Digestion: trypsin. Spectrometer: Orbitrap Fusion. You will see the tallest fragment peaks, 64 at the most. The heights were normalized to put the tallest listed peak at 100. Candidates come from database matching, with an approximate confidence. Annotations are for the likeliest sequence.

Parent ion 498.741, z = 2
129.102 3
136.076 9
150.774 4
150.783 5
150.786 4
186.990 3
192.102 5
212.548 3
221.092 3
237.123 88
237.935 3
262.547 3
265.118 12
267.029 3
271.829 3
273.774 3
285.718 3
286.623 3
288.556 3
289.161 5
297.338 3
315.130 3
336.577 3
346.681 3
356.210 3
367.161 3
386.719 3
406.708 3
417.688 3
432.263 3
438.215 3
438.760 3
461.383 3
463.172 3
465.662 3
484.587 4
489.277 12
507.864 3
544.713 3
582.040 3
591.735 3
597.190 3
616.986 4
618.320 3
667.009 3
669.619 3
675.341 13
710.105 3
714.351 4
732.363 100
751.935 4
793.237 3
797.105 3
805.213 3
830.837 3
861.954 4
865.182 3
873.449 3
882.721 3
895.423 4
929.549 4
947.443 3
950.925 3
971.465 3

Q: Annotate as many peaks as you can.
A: 289.161: y3; 489.277: y5; 618.320: y6; 675.341: y7; 732.363: y8; 895.423: y9; 265.118: b2; 714.351: y8-H2O; 237.123: a2; 221.092: int YG; 136.076: imm(Y)

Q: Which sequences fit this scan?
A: TYGGETVGGR (confidence 0.99)

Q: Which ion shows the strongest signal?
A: mz=732.363; ion=y8; description=the last 8 residues (GGETVGGR), charge 1+

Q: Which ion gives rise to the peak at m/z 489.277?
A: The ion at m/z 489.277 is y5, corresponding to the last 5 residues (TVGGR), charge 1+.

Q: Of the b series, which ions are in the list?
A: b2.